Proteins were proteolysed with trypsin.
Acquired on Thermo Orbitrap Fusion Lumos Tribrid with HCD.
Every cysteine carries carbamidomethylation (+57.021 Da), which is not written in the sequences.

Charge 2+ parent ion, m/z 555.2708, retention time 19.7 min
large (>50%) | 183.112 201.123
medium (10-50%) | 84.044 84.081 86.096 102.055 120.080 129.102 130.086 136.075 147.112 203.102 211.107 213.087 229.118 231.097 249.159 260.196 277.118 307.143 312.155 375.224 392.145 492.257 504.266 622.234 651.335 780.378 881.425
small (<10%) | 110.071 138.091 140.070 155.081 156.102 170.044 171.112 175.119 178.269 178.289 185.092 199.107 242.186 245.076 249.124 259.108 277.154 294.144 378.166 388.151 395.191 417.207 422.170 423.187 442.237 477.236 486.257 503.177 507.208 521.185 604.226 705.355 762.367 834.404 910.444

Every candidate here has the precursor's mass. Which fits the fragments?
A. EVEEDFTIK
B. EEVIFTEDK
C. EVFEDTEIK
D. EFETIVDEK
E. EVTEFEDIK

EVTEFEDIK, labeled E.

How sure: near certain, 99%
Annotated peaks:
- 84.044: immonium E-H2O
- 84.081: immonium K-NH3
- 86.096: immonium L/I
- 102.055: a1+
- 120.080: immonium F
- 129.102: y1-H2O+
- 130.086: y1-NH3+
- 147.112: y1+
- 201.123: a2+
- 203.102: internal-TE-CO
- 211.107: b2-H2O+
- 213.087: internal-TE-H2O
- 229.118: b2+
- 231.097: internal-TE
- 242.186: y2-H2O+
- 245.076: internal-ED
- 249.124: internal-EF-CO
- 259.108: internal-EF-H2O
- 260.196: y2+
- 277.118: internal-EF
- 312.155: b3-H2O+
- 375.224: y3+
- 378.166: internal-TEF
- 392.145: internal-FED
- 477.236: internal-VTEF
- 486.257: y4-H2O+
- 504.266: y4+
- 507.208: internal-TEFE
- 521.185: internal-EFED
- 651.335: y5+
- 762.367: y6-H2O+
- 780.378: y6+
- 881.425: y7+